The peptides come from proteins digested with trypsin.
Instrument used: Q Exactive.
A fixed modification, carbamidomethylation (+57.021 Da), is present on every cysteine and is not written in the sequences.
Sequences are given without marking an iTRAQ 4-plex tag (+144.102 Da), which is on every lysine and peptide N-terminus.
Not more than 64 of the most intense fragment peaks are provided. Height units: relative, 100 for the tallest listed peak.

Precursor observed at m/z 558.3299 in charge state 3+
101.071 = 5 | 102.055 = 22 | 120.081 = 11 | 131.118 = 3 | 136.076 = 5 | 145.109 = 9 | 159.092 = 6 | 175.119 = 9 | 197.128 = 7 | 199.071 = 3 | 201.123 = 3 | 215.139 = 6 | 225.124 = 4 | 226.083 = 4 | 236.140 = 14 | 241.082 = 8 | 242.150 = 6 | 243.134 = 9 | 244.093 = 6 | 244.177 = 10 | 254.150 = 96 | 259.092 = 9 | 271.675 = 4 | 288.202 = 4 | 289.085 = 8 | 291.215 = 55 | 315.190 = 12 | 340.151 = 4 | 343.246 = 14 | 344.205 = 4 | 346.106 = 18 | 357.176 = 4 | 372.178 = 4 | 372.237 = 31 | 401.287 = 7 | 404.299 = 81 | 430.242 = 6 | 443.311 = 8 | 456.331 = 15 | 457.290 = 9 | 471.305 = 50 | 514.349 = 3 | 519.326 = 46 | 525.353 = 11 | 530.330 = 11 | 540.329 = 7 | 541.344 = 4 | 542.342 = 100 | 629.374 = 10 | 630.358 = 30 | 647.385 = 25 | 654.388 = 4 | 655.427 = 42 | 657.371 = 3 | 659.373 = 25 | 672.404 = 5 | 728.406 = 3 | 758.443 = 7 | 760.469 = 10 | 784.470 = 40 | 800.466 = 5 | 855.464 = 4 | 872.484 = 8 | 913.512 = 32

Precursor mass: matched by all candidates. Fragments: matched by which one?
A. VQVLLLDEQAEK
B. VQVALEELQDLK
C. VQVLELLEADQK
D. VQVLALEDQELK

B, that is, VQVALEELQDLK.

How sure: 99%
Annotation:
291.215  y1
404.299  y2
519.326  y3
647.385  y4
760.469  y5
244.177  b1
372.237  b2
471.305  b3
542.342  b4
655.427  b5
784.470  b6
913.512  b7
629.374  y4-18
630.358  y4-17
315.190  y4-18^2
872.484  y6-17
443.311  a3
514.349  a4
215.139  internal LE-28
225.124  internal LE-18
241.082  internal EE-18
242.150  internal LQ
243.134  internal LE
244.093  internal QD
259.092  internal EE
357.176  internal LQD
372.178  internal LEE
101.071  imm Q
102.055  imm E
145.109  whole tag